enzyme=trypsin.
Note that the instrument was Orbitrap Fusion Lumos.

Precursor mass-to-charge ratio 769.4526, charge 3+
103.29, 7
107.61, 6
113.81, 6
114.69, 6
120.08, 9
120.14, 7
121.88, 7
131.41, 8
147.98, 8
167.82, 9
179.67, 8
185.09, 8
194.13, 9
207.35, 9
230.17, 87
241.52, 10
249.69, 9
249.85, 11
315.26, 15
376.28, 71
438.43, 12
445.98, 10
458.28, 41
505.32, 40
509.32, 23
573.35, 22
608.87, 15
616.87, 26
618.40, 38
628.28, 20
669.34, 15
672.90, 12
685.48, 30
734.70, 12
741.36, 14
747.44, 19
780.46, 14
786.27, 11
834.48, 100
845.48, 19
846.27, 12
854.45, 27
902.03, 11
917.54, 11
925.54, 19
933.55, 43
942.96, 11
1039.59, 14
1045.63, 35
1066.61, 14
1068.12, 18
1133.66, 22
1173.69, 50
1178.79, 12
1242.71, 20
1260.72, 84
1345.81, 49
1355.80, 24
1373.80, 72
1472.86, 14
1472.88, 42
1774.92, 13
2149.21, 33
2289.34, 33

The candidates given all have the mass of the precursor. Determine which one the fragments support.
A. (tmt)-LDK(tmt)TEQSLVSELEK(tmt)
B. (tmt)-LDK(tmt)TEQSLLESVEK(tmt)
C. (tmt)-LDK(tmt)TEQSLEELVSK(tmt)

A fits best. b and y ions matched: 14 for A, 9 for B and 8 for C.

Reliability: 0.99
Assignments: y1+ = 376.28; y2+ = 505.32; y3+ = 618.40; y4+ = 747.44; y5+ = 834.48; y6+ = 933.55; y8+ = 1133.66; b2+ = 458.28; b5+ = 1045.63; b6+ = 1173.69; b7+ = 1260.72; b8+ = 1373.80; b9+ = 1472.88; b10++ = 780.46; b7-H2O+ = 1242.71; b8-H2O+ = 1355.80; a1+ = 315.26; a8+ = 1345.81; tag ion = 230.17